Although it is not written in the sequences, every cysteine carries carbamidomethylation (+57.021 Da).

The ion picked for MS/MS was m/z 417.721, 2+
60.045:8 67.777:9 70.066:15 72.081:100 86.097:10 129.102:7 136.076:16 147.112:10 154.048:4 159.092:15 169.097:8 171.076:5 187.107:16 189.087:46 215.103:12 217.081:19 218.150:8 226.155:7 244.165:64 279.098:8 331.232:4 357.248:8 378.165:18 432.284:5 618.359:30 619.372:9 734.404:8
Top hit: SEWTLAK
P(correct): 99%
Other candidates: none in contention
Modifications: none
Monoisotopic mass: 833.4283 Da
Intensity explained: 34%
Cleavages seen: 5 of 6
Organism: Pseudomonas putida
Peak labels:
147.112,y1
218.150,y2
331.232,y3
432.284,y4
618.359,y5
217.081,b2
129.102,y1-H2O
60.045,a1
189.087,a2
86.097,immonium L/I
159.092,immonium W

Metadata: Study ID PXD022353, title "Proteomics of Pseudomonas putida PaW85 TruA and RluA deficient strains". Taxonomy: Pseudomonas putida KT2440. The sample: strain: PaW85 (KT2440 isogenic); material: whole cells; genotype: truA deletion; medium: M9 glucose + casamino acids; time: mid-log phase. The protein sample was treated with trypsin for digestion. The mass spectrometer used for acquisition was LTQ Orbitrap XL.